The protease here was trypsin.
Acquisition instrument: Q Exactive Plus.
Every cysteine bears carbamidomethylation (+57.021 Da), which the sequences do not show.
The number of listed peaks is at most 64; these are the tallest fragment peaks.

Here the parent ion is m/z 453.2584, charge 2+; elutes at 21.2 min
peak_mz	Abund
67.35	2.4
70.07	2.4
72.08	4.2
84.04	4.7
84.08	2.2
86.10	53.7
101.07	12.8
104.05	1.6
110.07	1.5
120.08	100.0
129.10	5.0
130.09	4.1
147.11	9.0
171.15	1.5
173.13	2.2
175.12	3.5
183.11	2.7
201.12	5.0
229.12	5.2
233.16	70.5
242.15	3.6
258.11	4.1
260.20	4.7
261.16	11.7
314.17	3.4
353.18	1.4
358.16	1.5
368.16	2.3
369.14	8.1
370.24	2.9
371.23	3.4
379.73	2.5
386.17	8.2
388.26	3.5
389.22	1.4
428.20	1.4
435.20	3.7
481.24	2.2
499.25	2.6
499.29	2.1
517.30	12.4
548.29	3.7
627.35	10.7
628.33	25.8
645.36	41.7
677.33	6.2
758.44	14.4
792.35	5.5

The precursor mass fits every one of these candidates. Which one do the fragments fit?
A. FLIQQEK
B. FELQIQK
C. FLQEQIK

Candidate C: FLQEQIK. Matched ions (b and y): 5 for A, 4 for B and 9 for C.

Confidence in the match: very strong
Explained peaks: 84.04 (immonium E-H2O), 84.08 (immonium K-NH3), 86.10 (immonium L/I), 101.07 (immonium Q), 120.08 (immonium F), 129.10 (y1-H2O), 130.09 (y1-NH3), 147.11 (y1), 233.16 (a2), 242.15 (internal-LQ), 258.11 (internal-QE), 260.20 (y2), 261.16 (b2), 314.17 (y5-H2O++), 368.16 (internal-QEQ-H2O), 370.24 (y3-H2O), 379.73 (y6++), 386.17 (internal-QEQ), 388.26 (y3), 389.22 (b3), 499.25 (internal-LQEQ), 499.29 (y4-H2O), 517.30 (y4), 627.35 (y5-H2O), 628.33 (y5-NH3), 645.36 (y5), 758.44 (y6)
Probably co-isolated: LDELMER (2+), giving 175.12 (y1), 229.12 (b2), 358.16 (b3), 435.20 (y3), 548.29 (y4), 677.33 (y5), 792.35 (y6)